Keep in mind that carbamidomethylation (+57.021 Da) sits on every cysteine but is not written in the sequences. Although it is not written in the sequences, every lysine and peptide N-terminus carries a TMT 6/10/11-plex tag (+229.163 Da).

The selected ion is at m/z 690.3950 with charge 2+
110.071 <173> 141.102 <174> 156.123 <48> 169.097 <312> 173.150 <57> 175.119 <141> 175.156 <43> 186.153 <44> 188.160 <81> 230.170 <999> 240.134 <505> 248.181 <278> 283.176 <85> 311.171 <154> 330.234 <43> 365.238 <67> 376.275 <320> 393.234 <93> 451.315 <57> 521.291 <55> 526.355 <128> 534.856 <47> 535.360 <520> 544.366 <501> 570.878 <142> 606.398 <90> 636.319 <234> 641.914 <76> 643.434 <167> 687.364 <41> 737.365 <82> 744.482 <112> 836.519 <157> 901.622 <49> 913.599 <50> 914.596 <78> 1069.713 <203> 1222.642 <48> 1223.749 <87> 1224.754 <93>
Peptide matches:
* YQDTPGIK, 90%
Formula: C57[13C]8H104N12[15N]2O18 | Calculated mass: 1378.7862 Da | Intensity explained: 32%
Peak assignments:
| m/z | ion |
|---|---|
| 376.28 | y1 |
| 643.43 | y4 |
| 744.48 | y5 |
| 393.23 | b1 |
| 521.29 | b2 |
| 636.32 | b3 |
| 737.37 | b4 |
| 365.24 | a1 |
| 230.17 | tag ion |

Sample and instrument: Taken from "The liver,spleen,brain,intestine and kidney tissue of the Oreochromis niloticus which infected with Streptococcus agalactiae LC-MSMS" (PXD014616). The sample material stems from Oreochromis niloticus niloticus. Conditions of this sample: fraction: 10. Proteolysis: trypsin. The spectra come from Q Exactive, and fragmentation was by HCD.